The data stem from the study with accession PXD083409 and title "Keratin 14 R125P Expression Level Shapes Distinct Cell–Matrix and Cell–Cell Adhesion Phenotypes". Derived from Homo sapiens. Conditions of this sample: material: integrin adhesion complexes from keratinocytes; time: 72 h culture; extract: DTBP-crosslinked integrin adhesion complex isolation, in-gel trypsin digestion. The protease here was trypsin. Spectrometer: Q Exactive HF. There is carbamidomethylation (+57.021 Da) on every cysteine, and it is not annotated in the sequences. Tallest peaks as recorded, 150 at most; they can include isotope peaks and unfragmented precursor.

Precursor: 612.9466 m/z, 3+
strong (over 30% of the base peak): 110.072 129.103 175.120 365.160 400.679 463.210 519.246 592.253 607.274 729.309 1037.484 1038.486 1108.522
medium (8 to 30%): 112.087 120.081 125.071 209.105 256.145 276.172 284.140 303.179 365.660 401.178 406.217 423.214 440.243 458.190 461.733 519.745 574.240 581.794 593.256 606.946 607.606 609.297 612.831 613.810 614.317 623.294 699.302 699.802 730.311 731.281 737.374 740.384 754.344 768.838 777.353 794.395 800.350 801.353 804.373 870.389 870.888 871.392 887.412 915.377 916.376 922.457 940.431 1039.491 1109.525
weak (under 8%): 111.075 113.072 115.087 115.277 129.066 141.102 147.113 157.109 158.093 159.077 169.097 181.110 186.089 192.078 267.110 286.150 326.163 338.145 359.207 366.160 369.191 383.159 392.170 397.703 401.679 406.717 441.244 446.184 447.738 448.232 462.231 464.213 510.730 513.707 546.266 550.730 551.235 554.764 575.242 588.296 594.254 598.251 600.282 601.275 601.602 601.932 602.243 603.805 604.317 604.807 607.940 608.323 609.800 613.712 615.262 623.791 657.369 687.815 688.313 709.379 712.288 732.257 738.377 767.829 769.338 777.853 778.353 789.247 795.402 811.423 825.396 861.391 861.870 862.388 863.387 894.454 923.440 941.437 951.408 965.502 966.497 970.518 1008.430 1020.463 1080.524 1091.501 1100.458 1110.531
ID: PWRPAEGQDAHECQR [very high]
Mods: only the fixed ones
Mass error: +3.2 ppm
Intensity explained: 76%
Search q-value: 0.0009
From protein: Laminin subunit beta-3 (LAMB3, Q13751)
Position in protein: 301-315
Taxon: Homo sapiens
Precursor neutral mass: 1835.818 Da
Identified fragments: y4 (592.253) | immonium H (110.072) | b9 (1037.484) | y5^2+ (365.160) | y5 (729.309) | y6^2+ (400.679) | y3 (463.210) | y1 (175.120) | b9^2+ (519.246) | b9 13C (1038.486) | precursor-17^3+ (607.274) | b10 (1108.522) | y6 (800.350) | y7 (915.377) | y14^2+ (870.389) | b3 (440.243) | y4 13C (593.256) | y12^2+ (699.302) | y5^2+ 13C (365.660) | precursor-17^3+ 13C (607.606) | y5 13C (730.311) | b6 (737.374) | b10 13C (1109.525) | b7 (794.395) | int AH (209.105) | precursor-18^3+ (606.946) | a2 (256.145) | y14^2+ 13C (870.888) | y13-17^2+ (768.838) | b9^2+ 13C (519.745) | b8 (922.457) | y6^2+ 13C (401.178) | immonium R-17 (112.087) | b2 (284.140) | y12^2+ 13C (699.802) | y13^2+ (777.353) | b11^2+ (623.294) | b9 13C2 (1039.491) | y2 (303.179) | b3-17 (423.214) | b8^2+ (461.733) | y7^2+ (458.190) | y6 13C (801.353) | y7 13C (916.376) | y14^2+ 13C2 (871.392) | y4-18 (574.240) | precursor-17^3+ 13C2 (607.940) | y14-18^2+ (861.391) | b9-17 (1020.463) | y4 13C2 (594.254) | y13^2+ 13C (777.853) | b12^2+ (687.815) | y14-17^2+ (861.870) | int PA (169.097) | a10 (1080.524) | y3 13C (464.213) | int GQ (186.089) | y9 (1100.458) | b9-17^2+ (510.730) | b10 13C2 (1110.531) | y1-17 (158.093) | b6 13C (738.377) | int AH-28 (181.110) | b6^2+ (369.191) | y9^2+ (550.730) | b7 13C (795.402) | b12^2+ 13C (688.313) | y5^2+ 13C2 (366.160) | b10-17 (1091.501) | b7^2+ (397.703) | b10^2+ (554.764) | y5-17 (712.288) | a6 (709.379) | y13-17^2+ 13C (769.338) | b11^2+ 13C (623.791) | int PAEGQD (598.251) | b8^2+ 13C (462.231) | int PA-28 (141.102) | y4-18 13C (575.242) | int HE (267.110) | y9^2+ 13C (551.235) | b3 13C (441.244) | immonium H 13C (111.075) | y2-17 (286.150) | y1-18 (157.109) | y13^2+ 13C2 (778.353) | y6^2+ 13C2 (401.679) | y3-17 (446.184) | b13^2+ (767.829) | int AHE (338.145) | y8-17^2+ (513.707)